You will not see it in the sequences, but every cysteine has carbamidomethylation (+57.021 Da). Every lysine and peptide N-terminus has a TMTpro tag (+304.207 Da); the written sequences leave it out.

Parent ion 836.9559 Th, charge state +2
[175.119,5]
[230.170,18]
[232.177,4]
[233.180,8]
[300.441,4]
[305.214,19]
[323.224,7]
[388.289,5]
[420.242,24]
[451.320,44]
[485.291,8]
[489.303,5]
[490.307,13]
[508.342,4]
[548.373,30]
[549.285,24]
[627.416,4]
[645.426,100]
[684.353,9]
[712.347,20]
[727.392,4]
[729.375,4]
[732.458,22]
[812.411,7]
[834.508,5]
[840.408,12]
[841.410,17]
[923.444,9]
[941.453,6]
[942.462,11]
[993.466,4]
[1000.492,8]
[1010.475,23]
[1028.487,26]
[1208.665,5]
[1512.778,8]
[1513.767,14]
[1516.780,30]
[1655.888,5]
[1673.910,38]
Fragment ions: 451.320 y_1 +K | 548.373 y_2 +P | 645.426 y_3 +P | 732.458 y_4 +S | 420.242 b_1 +D | 549.285 b_2 +E | 712.347 b_3 +Y | 840.408 b_4 +Q | 941.453 b_5 +T | 1028.487 b_6 +S | 627.416 y_3-H2O | 923.444 b_5-H2O | 1010.475 b_6-H2O | 684.353 a_3 | 812.411 a_4 | 1000.492 a_6 | 305.214 cleaved tag
Plausible peptides:
1. DEYQTSPPK (99%)
Mods: only the fixed ones | Elemental formula: C62[13C]14H119N13[15N]4O24 | Precursor mass error: +0.4 ppm | Intensity explained: 63% | Bond coverage: 8 of 8 | From protein: Microtubule-actin cross-linking factor 1, isoforms 1/2/3/4/5 (MACF1, Q9UPN3) | Position in protein: 2001-2009 | Order not fixed by the main ion series: none

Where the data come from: Species: Homo sapiens. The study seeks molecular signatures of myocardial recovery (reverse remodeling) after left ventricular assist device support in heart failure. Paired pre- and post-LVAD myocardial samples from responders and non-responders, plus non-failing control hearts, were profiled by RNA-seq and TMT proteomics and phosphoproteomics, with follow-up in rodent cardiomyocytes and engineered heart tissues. Peptides were produced with trypsin as the protease. Recorded on Q Exactive HF-X. Where isotope peaks gave a fragment's charge, it was converted to its singly charged m/z.